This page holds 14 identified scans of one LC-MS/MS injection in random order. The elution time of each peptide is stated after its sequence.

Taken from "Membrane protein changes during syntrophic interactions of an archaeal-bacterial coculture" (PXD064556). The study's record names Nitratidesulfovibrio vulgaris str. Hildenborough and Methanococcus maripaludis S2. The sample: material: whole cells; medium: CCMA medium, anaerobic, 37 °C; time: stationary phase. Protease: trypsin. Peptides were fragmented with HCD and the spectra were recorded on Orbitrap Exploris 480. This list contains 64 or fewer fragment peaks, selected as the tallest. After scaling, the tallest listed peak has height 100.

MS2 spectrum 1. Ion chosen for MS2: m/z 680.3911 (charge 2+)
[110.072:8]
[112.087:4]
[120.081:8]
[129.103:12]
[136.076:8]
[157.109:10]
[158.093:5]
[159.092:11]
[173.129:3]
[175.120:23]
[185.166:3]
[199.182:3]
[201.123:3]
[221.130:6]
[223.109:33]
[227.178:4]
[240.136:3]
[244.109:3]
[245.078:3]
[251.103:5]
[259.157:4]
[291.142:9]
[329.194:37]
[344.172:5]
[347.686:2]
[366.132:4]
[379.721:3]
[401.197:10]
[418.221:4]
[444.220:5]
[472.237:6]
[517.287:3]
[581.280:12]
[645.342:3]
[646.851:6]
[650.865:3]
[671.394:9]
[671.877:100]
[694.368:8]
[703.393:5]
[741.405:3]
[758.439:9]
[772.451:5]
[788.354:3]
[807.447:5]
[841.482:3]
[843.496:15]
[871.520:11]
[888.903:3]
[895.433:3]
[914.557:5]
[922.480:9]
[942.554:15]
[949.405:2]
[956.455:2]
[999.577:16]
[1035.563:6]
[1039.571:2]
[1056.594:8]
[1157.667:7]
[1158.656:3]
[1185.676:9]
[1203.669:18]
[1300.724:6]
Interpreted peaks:
175.120 → y1 +R
772.451 → y7
843.496 → y8 +A
1056.594 → y10 +NV
1203.669 → y11 +F
418.221 → b3 +RFN
517.287 → b4 +V
645.342 → b6 +AG
758.439 → b7 +L
379.721 → b7++
871.520 → b8 +I
942.554 → b9 +A
999.577 → b10 +G
157.109 → y1-H2O
158.093 → y1-NH3
344.172 → y2-NH3
472.237 → y4-NH3
1039.571 → y10-NH3
401.197 → b3-NH3
741.405 → b7-NH3
914.557 → a9
671.877 → p-NH3++
199.182 → int. LI-CO
227.178 → int. LI
244.109 → int. GW
112.087 → imm(R-NH3)
120.081 → imm(F)
159.092 → imm(W)
Proposed peptide: RFNVAGLIAGWR [0.99]
Probably mixed in: SYDEM(+15.99)EKDGKILGTVIDILHDPGR, 4+, precursor 680.10. Ions: b2 251.103, y3 329.194, b3 366.132, y4 444.220, y5 581.280, y6 694.368, y7 807.447, y8 922.480, y9 1035.563
Eluted at 36.9 min

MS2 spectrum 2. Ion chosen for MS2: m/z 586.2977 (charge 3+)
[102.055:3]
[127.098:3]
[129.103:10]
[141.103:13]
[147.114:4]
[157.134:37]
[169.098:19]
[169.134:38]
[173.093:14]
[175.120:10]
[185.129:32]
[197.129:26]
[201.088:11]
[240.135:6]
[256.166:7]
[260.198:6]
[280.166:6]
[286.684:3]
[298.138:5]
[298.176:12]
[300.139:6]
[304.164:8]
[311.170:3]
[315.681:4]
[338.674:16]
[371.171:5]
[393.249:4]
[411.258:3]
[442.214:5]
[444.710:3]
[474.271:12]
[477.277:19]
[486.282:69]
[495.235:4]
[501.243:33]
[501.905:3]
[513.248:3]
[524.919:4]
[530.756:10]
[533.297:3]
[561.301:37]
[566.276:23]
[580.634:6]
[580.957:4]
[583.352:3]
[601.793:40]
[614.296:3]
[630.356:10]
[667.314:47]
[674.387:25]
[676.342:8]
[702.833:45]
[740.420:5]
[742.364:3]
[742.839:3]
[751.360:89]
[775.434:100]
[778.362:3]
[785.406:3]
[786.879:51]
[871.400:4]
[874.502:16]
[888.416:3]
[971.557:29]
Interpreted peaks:
175.120 → y1 +R
304.164 → y2 +E
676.342 → y5 +SRE
338.674 → y5++
888.416 → y7 +PD
444.710 → y7++
495.235 → y8++ +T
530.756 → y9++ +A
566.276 → y10++ +A
601.793 → y11++ +A
667.314 → y12++ +M
702.833 → y13++ +A
751.360 → y14++ +P
501.243 → y14+++
786.879 → y15++ +A
524.919 → y15+++
185.129 → b2 +AI
256.166 → b3 +A
871.400 → y7-NH3
742.839 → y14-NH3++
778.362 → y15-NH3++
157.134 → a2
141.103 → int. AP-CO
169.098 → int. AP
173.093 → int. AT
240.135 → int. APA
300.139 → int. PAM
442.214 → int. PAMAA
513.248 → int. PAMAAA
102.055 → imm(E)
Proposed peptide: AIAPAMAAATPDSREER [0.99]
Probably mixed in: AEPVTISPTTR, 2+, precursor 586.32. Ions: b2 201.088, b3 298.138, y4 474.271, y5 561.301, y6 674.387, y7 775.434, y8 874.502, y9 971.557
Eluted at 15.8 min

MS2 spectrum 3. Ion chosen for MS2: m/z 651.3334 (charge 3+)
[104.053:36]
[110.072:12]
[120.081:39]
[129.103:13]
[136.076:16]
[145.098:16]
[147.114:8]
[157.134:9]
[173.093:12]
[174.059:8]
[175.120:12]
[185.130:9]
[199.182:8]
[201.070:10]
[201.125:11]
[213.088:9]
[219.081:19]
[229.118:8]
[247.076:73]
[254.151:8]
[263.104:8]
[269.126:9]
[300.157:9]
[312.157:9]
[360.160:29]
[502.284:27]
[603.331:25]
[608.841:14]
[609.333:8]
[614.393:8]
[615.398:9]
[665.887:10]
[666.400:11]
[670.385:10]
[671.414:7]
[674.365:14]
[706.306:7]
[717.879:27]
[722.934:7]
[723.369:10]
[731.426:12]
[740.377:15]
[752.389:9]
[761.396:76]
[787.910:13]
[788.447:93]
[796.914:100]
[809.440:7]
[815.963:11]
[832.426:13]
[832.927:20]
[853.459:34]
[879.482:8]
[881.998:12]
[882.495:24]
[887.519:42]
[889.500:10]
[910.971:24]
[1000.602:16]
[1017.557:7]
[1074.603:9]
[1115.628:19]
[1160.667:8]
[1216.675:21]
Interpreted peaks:
175.120 → y1 +R
502.284 → y4 +PMV
603.331 → y5 +T
731.426 → y6 +K
788.447 → y7 +G
887.519 → y8 +V
1000.602 → y9 +L
1115.628 → y10 +D
1216.675 → y11 +T
608.841 → y11++
674.365 → y12++ +M
717.879 → y13++ +S
761.396 → y14++ +S
796.914 → y15++ +A
853.459 → y16++ +I
910.971 → y17++ +D
247.076 → b2 +MD
360.160 → b3 +I
752.389 → y14-H2O++
787.910 → y15-H2O++
219.081 → a2
157.134 → int. IA-CO
185.130 → int. IA
201.125 → int. DI-CO
229.118 → int. DI
300.157 → int. DIA
104.053 → imm(M)
Proposed peptide: MDIASSMTDLVGKTPMVR [0.99]
Eluted at 35.5 min

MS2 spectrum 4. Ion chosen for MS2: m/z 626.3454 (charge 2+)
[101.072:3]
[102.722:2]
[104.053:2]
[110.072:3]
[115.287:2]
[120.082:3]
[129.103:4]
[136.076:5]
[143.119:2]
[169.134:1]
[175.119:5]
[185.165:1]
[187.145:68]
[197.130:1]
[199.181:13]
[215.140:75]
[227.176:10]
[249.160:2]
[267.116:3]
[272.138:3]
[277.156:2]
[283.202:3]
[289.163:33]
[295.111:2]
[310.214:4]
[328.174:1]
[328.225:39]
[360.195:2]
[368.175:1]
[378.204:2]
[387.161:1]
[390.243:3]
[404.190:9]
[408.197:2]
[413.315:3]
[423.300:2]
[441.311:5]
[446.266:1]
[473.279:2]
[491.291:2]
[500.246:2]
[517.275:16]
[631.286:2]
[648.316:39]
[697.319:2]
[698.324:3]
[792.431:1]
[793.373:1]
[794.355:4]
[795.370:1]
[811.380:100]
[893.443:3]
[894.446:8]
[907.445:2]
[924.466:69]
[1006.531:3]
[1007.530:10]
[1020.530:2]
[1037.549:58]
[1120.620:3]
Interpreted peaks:
175.119 → y1 +R
289.163 → y2 +N
404.190 → y3 +D
517.275 → y4 +L
648.316 → y5 +M
811.380 → y6 +Y
924.466 → y7 +L
1037.549 → y8 +L
215.140 → b2 +TL
328.225 → b3 +L
441.311 → b4 +L
272.138 → y2-NH3
387.161 → y3-NH3
500.246 → y4-NH3
631.286 → y5-NH3
793.373 → y6-H2O
794.355 → y6-NH3
907.445 → y7-NH3
1020.530 → y8-NH3
197.130 → b2-H2O
310.214 → b3-H2O
423.300 → b4-H2O
187.145 → a2
413.315 → a4
199.181 → int. LL-CO
227.176 → int. LL
249.160 → int. LY-CO
267.116 → int. YM-CO
277.156 → int. LY
295.111 → int. YM
390.243 → int. LLY
408.197 → int. LYM
104.053 → imm(M)
136.076 → imm(Y)
Proposed peptide: TLLLYMLDNR [0.99]
Eluted at 40.8 min

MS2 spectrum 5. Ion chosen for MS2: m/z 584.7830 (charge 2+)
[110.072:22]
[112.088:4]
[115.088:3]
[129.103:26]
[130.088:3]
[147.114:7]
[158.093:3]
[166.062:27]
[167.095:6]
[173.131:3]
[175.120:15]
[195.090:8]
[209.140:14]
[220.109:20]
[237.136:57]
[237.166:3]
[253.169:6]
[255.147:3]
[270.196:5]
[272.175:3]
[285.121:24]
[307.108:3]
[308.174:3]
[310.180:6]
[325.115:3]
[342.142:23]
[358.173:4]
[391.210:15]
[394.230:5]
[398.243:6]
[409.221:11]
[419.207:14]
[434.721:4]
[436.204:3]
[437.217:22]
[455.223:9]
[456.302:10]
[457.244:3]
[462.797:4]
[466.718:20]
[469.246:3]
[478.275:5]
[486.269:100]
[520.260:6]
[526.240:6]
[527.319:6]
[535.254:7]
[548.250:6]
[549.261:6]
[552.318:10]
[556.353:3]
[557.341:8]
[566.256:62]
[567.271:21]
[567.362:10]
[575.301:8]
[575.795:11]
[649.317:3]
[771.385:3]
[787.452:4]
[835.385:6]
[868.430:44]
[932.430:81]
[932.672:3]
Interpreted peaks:
175.120 → y1 +R
436.204 → y4 +GM(+15.99)G
649.317 → y6 +NV
835.385 → y8 +GE
932.430 → y9 +P
466.718 → y9++
535.254 → y10++ +H
237.136 → b2 +VH
391.210 → b4 +PG
520.260 → b5 +E
158.093 → y1-NH3
771.385 → y8-CH4SO
868.430 → y9-CH4SO
434.721 → y9-CH4SO++
526.240 → y10-H2O++
358.173 → b7-H2O++
209.140 → a2
110.072 → imm(H)
112.088 → imm(R-NH3)
Proposed peptide: VHPGENVGM(+15.99)GR [0.99]
Eluted at 7.4 min

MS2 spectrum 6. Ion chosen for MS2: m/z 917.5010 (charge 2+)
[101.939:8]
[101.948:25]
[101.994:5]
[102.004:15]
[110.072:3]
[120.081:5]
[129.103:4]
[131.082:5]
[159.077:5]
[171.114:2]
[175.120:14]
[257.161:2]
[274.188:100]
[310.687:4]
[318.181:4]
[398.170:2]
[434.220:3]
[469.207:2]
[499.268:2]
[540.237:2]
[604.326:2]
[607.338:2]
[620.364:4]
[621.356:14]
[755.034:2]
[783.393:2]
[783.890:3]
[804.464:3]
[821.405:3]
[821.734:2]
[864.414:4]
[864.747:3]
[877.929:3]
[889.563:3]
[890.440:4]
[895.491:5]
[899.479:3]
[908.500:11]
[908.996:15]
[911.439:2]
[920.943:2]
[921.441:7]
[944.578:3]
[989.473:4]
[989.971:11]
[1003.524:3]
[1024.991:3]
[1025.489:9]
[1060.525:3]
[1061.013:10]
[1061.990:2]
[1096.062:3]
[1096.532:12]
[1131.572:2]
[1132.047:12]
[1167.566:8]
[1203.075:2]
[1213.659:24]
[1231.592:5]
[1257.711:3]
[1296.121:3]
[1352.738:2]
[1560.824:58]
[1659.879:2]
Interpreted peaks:
175.120 → y1 +R
274.188 → y2 +V
890.440 → y8
1003.524 → y9 +I
1213.659 → y11 +PI
607.338 → y11++
171.114 → b2 +VA
318.181 → b3 +F
621.356 → b5 +FR
944.578 → b8 +PII
1257.711 → b11 +NQA
1560.824 → b14 +STD
1659.879 → b15 +V
257.161 → y2-NH3
1352.738 → y12-NH3
604.326 → b5-NH3
620.364 → b11-H2O++
908.500 → p-H2O++
908.996 → p-NH3++
131.082 → int. AS-CO
159.077 → int. AS
120.081 → imm(F)
Proposed peptide: VAFFRPIINQASTDVR [0.90]
Eluted at 29.7 min

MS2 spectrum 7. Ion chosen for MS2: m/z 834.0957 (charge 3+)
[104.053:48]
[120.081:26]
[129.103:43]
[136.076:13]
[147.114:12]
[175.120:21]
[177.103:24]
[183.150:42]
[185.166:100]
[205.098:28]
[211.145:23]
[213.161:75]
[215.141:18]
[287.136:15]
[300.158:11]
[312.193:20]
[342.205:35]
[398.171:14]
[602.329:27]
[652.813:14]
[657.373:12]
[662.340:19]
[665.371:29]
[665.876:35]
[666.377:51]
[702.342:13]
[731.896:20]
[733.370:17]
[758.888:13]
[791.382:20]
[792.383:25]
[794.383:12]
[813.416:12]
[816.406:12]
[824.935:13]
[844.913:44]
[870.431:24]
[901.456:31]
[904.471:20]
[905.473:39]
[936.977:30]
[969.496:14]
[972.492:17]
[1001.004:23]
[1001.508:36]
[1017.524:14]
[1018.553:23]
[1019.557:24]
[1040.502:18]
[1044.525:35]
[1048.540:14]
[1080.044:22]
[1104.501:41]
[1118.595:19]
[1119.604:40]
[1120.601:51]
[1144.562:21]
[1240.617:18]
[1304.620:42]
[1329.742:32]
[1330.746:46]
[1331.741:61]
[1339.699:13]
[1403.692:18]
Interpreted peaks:
175.120 → y1 +R
602.329 → y5
733.370 → y6 +M
870.431 → y7 +H
1104.501 → y9 +SM(+15.99)
1304.620 → y11 +SI
652.813 → y11++
1403.692 → y12 +V
702.342 → y12++
758.888 → y13++ +I
816.406 → y14++ +D
844.913 → y15++ +G
901.456 → y16++ +L
936.977 → y17++ +A
972.492 → y18++ +A
1001.004 → y19++ +G
1044.525 → y20++ +S
1080.044 → y21++ +A
1144.562 → y22++ +E
213.161 → b2 +LV
342.205 → b3 +E
1040.502 → y9-CH4SO
1240.617 → y11-CH4SO
185.166 → a2
287.136 → int. ASGA
300.158 → int. VEA
104.053 → imm(M)
1001.508 → y19++ 13C
Proposed peptide: LVEASGAALGDIVSISM(+15.99)HMGEQIR [0.99]
Eluted at 42.2 min

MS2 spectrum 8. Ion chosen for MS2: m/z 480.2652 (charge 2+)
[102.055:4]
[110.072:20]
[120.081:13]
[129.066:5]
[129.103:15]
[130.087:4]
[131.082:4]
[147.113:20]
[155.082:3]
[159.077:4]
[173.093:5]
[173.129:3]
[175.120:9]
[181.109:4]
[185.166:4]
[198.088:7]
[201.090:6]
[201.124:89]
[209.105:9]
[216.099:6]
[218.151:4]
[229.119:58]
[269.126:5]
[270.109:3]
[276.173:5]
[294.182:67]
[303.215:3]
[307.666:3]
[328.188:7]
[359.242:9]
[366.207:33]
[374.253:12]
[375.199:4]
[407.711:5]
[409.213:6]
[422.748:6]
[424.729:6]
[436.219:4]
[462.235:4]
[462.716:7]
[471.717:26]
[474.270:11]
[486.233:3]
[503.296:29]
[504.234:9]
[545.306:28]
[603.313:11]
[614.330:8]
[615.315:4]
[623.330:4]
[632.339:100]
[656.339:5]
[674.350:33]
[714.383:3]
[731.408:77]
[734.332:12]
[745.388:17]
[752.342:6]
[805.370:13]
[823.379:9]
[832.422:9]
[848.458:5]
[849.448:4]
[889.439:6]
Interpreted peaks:
147.113 → y1 +K
303.215 → y2 +R
374.253 → y3 +A
503.296 → y4 +E
632.339 → y5 +E
731.408 → y6 +V
366.207 → y6++
422.748 → y7++ +L
229.119 → b2 +DL
328.188 → b3 +V
129.103 → y1-H2O
130.087 → y1-NH3
614.330 → y5-H2O
615.315 → y5-NH3
307.666 → y5-H2O++
714.383 → y6-NH3
201.124 → a2
486.233 → int. EEAR
102.055 → imm(E)
Proposed peptide: DLVEEARK [0.99]
Probably mixed in: AGSAEADALR, 2+, precursor 480.74. Ions: b2 129.066, y1 175.120, b3 216.099, y3 359.242, y4 474.270, y5 545.306, y6 674.350, y7 745.388, y8 832.422, y9 889.439
Eluted at 11.1 min

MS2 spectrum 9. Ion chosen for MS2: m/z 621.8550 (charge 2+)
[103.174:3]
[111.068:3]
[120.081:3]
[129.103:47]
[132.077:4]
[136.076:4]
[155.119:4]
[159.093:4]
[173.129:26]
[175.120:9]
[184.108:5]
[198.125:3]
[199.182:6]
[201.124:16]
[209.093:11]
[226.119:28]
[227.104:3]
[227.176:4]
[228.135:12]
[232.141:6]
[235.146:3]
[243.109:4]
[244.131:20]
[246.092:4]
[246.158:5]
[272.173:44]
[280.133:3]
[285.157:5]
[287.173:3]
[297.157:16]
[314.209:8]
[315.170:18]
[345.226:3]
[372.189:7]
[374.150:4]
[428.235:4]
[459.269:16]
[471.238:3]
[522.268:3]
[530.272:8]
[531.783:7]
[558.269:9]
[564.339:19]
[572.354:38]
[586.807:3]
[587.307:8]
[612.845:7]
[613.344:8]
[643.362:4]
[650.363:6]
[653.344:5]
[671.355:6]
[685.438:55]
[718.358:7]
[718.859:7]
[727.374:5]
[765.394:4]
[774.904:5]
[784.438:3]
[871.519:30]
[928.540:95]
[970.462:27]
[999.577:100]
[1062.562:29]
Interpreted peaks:
175.120 → y1 +R
232.141 → y2 +G
345.226 → y3 +L
459.269 → y4 +N
572.354 → y5 +I
685.438 → y6 +I
871.519 → y7 +W
928.540 → y8 +G
999.577 → y9 +A
564.339 → y10++ +K
244.131 → b2 +DK
315.170 → b3 +A
372.189 → b4 +G
558.269 → b5 +W
671.355 → b6 +I
784.438 → b7 +I
226.119 → b2-H2O
227.104 → b2-NH3
297.157 → b3-H2O
653.344 → b6-H2O
287.173 → a3
530.272 → a5
643.362 → a6
612.845 → p-H2O++
613.344 → p-NH3++
199.182 → int. II-CO
227.176 → int. II
228.135 → int. IN
285.157 → int. NLG
159.093 → imm(W)
Proposed peptide: DKAGWIINLGR [0.99]
Probably mixed in: SLIIMNQPSLDKFEAR, 3+, precursor 621.34. Ions: b2 201.124, y2 246.158, b3 314.209, y4 522.268, y5 650.363, y6 765.394, y9 1062.562
Eluted at 30.8 min

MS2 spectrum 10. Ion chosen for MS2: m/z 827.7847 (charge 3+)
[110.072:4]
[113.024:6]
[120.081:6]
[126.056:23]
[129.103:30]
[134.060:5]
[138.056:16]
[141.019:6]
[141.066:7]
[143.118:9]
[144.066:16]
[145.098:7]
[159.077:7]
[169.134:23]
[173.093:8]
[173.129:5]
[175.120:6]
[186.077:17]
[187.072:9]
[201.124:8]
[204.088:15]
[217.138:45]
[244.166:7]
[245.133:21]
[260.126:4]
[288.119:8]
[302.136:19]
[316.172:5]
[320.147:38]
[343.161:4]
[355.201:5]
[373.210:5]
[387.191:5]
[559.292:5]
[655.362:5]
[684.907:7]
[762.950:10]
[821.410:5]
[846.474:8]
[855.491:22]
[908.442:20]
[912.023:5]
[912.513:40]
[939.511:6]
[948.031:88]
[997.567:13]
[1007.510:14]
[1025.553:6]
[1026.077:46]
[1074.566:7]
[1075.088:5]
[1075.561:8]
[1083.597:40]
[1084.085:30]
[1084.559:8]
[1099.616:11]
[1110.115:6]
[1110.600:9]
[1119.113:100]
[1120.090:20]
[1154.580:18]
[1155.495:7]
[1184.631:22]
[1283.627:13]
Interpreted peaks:
175.120 → y1 +R
846.474 → y8
1099.616 → y11 +PGV
684.907 → y13++ +RL
762.950 → y15++ +GV
855.491 → y17++ +GQ
912.513 → y18++ +N
948.031 → y19++ +A
997.567 → y20++ +V
1026.077 → y21++ +G
1083.597 → y22++ +D
1119.113 → y23++ +A
1184.631 → y24++ +M
245.133 → b2 +IM
316.172 → b3 +A
939.511 → y19-NH3++
1110.600 → y23-NH3++
217.138 → a2
159.077 → int. AD-CO
173.129 → int. TV-CO
187.072 → int. AD
201.124 → int. TV
343.161 → int. ADGV
Proposed peptide: IMADGVANGQGVRLPGVGALTVTER [0.99]
Probably mixed in: TASLEFVSYEVGEPK, 2+, precursor 828.41. Ions: b2 173.093, y2 244.166, b3 260.126, b4 373.210, y7 821.410, y8 908.442, y9 1007.510, y10 1154.580, b12 1283.627
Eluted at 31.4 min

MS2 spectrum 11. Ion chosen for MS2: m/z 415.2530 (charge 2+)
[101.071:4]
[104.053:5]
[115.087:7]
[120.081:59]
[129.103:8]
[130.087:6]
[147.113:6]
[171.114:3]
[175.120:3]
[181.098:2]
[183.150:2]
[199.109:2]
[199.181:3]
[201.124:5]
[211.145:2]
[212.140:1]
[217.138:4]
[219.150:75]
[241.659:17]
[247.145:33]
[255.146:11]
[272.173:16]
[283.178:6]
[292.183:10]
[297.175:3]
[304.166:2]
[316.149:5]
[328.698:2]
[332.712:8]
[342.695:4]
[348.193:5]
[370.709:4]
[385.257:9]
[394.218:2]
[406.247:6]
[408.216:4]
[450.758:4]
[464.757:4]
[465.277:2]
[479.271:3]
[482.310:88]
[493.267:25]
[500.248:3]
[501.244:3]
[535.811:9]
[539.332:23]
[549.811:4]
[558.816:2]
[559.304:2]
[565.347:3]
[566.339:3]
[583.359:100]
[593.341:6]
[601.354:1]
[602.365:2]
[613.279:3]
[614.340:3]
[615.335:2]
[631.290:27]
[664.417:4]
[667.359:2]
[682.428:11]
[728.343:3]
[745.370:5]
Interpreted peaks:
175.120 → y1 +R
272.173 → y2 +P
385.257 → y3 +L
482.310 → y4 +P
241.659 → y4++
583.359 → y5 +T
292.183 → y5++
682.428 → y6 +V
247.145 → b2 +FV
348.193 → b3 +T
255.146 → y2-NH3
565.347 → y5-H2O
283.178 → y5-H2O++
664.417 → y6-H2O
332.712 → y6-H2O++
219.150 → a2
406.247 → p-H2O++
171.114 → int. TP-CO
181.098 → int. TP-H2O
183.150 → int. PL-CO
199.109 → int. TP
201.124 → int. VT
211.145 → int. PL
120.081 → imm(F)
Proposed peptide: FVTPLPR [0.99]
Eluted at 22.0 min

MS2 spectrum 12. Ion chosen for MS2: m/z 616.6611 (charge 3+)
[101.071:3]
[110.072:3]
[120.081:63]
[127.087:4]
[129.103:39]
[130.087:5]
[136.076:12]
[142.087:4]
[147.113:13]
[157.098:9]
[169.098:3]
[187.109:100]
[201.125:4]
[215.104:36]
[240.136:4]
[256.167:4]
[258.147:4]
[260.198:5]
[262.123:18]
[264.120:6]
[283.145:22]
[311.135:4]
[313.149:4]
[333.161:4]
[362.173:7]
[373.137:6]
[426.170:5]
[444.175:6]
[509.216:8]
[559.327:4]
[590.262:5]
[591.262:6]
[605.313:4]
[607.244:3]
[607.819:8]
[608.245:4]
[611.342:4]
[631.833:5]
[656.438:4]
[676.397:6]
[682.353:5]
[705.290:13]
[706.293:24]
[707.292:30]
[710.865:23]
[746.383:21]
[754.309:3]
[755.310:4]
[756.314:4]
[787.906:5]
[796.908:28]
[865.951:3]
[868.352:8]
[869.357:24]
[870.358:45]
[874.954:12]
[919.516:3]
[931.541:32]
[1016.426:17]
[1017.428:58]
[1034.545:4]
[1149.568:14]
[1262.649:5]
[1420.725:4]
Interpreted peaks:
147.113 → y1 +K
260.198 → y2 +L
676.397 → y6
919.516 → y8 +DK
1034.545 → y9 +D
1149.568 → y10 +D
1262.649 → y11 +I
631.833 → y11++
682.353 → y12++ +T
1420.725 → y13 +G
710.865 → y13++
746.383 → y14++ +A
796.908 → y15++ +T
874.954 → y17++ +GV
157.098 → b2 +VG
256.167 → b3 +V
130.087 → y1-NH3
787.906 → y15-H2O++
865.951 → y17-H2O++
129.103 → a2
240.136 → int. GVT-H2O
258.147 → int. GVT
Proposed peptide: VGVTAGTIDDDKSSELLK [0.99]
Eluted at 22.5 min

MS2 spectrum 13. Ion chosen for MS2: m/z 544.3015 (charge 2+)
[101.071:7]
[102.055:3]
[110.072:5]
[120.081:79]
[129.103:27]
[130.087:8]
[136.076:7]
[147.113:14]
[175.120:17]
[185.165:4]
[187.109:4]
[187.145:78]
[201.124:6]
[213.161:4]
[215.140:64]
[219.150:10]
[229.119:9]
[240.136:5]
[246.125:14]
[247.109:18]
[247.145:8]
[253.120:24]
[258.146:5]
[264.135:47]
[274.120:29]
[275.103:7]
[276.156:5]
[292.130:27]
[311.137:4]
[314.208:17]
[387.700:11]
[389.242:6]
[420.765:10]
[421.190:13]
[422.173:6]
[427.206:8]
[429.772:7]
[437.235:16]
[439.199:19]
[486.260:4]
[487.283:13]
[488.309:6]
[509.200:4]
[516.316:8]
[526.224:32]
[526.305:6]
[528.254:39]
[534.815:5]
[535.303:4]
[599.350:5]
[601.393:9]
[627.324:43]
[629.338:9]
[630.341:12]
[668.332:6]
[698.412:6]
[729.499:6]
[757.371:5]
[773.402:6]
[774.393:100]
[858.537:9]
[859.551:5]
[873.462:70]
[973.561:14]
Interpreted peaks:
175.120 → y1 +R
427.206 → y3 +HD
528.254 → y4 +T
627.324 → y5 +V
774.393 → y6 +F
387.700 → y6++
873.462 → y7 +V
437.235 → y7++
215.140 → b2 +TL
314.208 → b3 +V
757.371 → y6-NH3
187.145 → a2
185.165 → int. LV-CO
201.124 → int. VT
213.161 → int. LV
219.150 → int. VF-CO
247.145 → int. VF
110.072 → imm(H)
120.081 → imm(F)
Proposed peptide: TLVFVTHDR [0.99]
Probably mixed in: IDEKLVLEK, 2+, precursor 543.83. Ions: y1 147.113, b2 229.119, y2 276.156, y3 389.242, b4 486.260, y4 488.309, y5 601.393, b6 698.412, y7 858.537, y8 973.561
Eluted at 18.0 min

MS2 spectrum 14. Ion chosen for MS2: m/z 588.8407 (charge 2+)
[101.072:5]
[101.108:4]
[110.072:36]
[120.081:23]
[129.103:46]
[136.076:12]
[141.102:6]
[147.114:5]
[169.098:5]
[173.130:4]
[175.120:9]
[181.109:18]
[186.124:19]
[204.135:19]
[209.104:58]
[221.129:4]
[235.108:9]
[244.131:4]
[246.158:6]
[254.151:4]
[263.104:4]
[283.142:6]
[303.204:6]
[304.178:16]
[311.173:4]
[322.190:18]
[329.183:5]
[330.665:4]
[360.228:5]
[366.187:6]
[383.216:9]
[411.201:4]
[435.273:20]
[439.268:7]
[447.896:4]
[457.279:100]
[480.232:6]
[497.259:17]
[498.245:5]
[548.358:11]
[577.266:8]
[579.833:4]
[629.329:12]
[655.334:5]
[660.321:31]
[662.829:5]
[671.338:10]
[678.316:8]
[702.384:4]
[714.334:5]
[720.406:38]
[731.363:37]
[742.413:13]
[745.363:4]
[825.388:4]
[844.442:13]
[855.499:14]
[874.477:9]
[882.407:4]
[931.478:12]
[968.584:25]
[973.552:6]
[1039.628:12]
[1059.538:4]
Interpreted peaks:
147.114 → y1 +K
204.135 → y2 +G
303.204 → y3 +V
360.228 → y4 +G
457.279 → y5 +P
629.329 → y7 +GD
742.413 → y8 +L
855.499 → y9 +L
968.584 → y10 +L
1039.628 → y11 +A
209.104 → b2 +HA
322.190 → b3 +L
435.273 → b4 +L
548.358 → b5 +L
720.406 → b7 +GD
874.477 → b9 +PG
973.552 → b10 +V
129.103 → y1-H2O
186.124 → y2-H2O
304.178 → b3-H2O
181.109 → a2
579.833 → p-H2O++
254.151 → int. PGV
311.173 → int. PGVG
101.108 → imm(K)
110.072 → imm(H)
Proposed peptide: HALLLGDPGVGK [0.99]
Probably mixed in: KDFADTFGKPANQSLAYNHAR, 4+, precursor 588.55. Ions: y1 175.120, b2 244.131, y2 246.158, y3 383.216, y4 497.259, b5 577.266, y5 660.321, b6 678.316, y6 731.363, y7 844.442, b8 882.407, y8 931.478, y9 1059.538
Eluted at 20.0 min